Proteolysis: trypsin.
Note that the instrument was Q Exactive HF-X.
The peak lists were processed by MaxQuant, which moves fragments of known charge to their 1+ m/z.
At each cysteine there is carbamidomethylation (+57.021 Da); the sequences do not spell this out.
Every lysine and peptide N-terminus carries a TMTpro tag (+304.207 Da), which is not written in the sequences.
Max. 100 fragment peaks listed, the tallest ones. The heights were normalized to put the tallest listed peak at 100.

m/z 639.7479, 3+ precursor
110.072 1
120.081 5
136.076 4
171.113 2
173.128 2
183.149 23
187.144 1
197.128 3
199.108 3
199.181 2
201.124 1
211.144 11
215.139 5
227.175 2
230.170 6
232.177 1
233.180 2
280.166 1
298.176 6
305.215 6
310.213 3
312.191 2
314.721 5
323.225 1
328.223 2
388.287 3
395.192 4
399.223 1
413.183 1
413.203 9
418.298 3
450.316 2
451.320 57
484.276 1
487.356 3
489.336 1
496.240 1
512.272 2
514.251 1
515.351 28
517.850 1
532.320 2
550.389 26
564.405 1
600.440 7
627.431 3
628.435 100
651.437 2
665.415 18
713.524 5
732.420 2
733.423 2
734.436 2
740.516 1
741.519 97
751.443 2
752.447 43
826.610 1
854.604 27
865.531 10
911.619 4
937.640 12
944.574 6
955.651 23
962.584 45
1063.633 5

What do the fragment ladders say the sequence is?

The precursor sits at m/z 639.7479 with charge 3+, so the neutral mass is 1916.222 Da.

Here is the y series, read from the C-terminus and starting from water plus a proton (19.018):
y1 451.320: +432.302 = K(+304.21)
y2 550.389: +99.069 = V
y3 665.415: +115.026 = D
y4 752.447: +87.032 = S
y5 865.531: +113.084 = L/I
y6 962.584: +97.053 = P
y7 1063.633: +101.049 = T
Subtract the last y ion from the whole peptide (MH+): 853.60 = a stretch of undetermined residues

b ions: N-terminus first, starting mass one proton (1.007):
b2 515.351: +514.344 = maybe L/I + P, after taking off the terminal +304.21; order not shown
b3 628.435: +113.084 = L/I
b4 741.519: +113.084 = L/I
b5 854.604: +113.085 = L/I
b6 955.651: +101.047 = T

From these steps alone: {514.344}LLLTPLSDVK. I and L are not distinguished.

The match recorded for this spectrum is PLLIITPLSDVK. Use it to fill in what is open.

514.344 Da is [TMTpro]-PL, whose residues add up to 514.344.
Calculated mass 1916.221 Da; observed 1916.222 Da.

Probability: 99%
Identified fragments: internal-TP-CO at 171.11, internal-LS-CO at 173.13, internal-PL-CO at 183.15, internal-IT-CO at 187.14, internal-IT-H2O at 197.13, internal-TP at 199.11, internal-LL-CO at 199.18, internal-LS at 201.12, internal-PL at 211.14, internal-IT at 215.14, internal-LL at 227.18, internal-PLS-H2O at 280.17, internal-PLS at 298.18, tag ion at 305.22, internal-IIT-H2O at 310.21, internal-ITP at 312.19, internal-IIT at 328.22, internal-TPLS at 399.22, internal-PLSD at 413.20, y1+ at 451.32, a2+ at 487.36, internal-PLSDV at 512.27, b2+ at 515.35, y7++ at 532.32, y2+ at 550.39, a3+ at 600.44, b3+ at 628.44, y3+ at 665.42, a4+ at 713.52, y4-H2O+ at 734.44, b4+ at 741.52, y4+ at 752.45, a5+ at 826.61, b5+ at 854.60, y5+ at 865.53, b6-H2O+ at 937.64, y6-H2O+ at 944.57, b6+ at 955.65, y6+ at 962.58, y7+ at 1063.63